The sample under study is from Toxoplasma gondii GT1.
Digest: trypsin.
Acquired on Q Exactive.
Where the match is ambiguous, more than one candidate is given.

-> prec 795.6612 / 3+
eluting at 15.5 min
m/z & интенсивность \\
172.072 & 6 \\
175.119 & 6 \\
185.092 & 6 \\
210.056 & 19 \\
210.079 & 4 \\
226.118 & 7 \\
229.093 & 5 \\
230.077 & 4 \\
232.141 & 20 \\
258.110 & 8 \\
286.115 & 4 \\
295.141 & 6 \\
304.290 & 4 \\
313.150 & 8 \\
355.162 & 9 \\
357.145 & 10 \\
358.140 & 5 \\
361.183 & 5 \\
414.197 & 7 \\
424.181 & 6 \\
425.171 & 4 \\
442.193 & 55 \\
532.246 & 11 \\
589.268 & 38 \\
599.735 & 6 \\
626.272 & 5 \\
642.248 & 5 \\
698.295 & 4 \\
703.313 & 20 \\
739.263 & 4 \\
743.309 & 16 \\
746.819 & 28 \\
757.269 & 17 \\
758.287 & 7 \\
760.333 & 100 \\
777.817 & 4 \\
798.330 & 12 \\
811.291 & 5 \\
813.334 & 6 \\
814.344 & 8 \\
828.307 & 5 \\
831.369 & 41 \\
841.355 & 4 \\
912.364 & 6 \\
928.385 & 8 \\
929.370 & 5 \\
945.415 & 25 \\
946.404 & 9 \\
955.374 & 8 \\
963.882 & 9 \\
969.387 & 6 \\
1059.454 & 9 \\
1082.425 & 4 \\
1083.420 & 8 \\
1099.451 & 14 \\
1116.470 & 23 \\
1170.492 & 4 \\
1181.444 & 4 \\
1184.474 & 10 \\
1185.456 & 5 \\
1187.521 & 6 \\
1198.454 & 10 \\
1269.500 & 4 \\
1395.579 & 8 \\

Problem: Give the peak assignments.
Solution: 172.072 = internal-GN, 175.119 = y1, 185.092 = b2, 226.118 = internal-PQ, 229.093 = internal-NN, 230.077 = internal-ND, 232.141 = y2, 258.110 = y5-17^2+, 286.115 = internal-GNN, 295.141 = y6^2+, 313.150 = b3, 355.162 = internal-PQE, 361.183 = y3, 414.197 = a4, 424.181 = b4-18, 425.171 = b4-17, 442.193 = b4, 532.246 = y5, 589.268 = y6, 626.272 = b6, 703.313 = y7, 743.309 = y8-17, 760.333 = y8, 798.330 = b8, 814.344 = y9-17, 831.369 = y9, 912.364 = b10, 928.385 = y10-17, 945.415 = y10, 963.882 = y22-17^2+, 969.387 = b11, 1059.454 = y11, 1083.420 = b12, 1099.451 = y12-17, 1116.470 = y12, 1170.492 = y13-17, 1181.444 = b13-17, 1187.521 = y13, 1198.454 = b13, 1269.500 = b14

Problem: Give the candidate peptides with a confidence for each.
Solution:
1. SPQEPSGDGGGNDAGNNAGNGGNEGR | 99%

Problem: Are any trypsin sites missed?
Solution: The peptide contains none.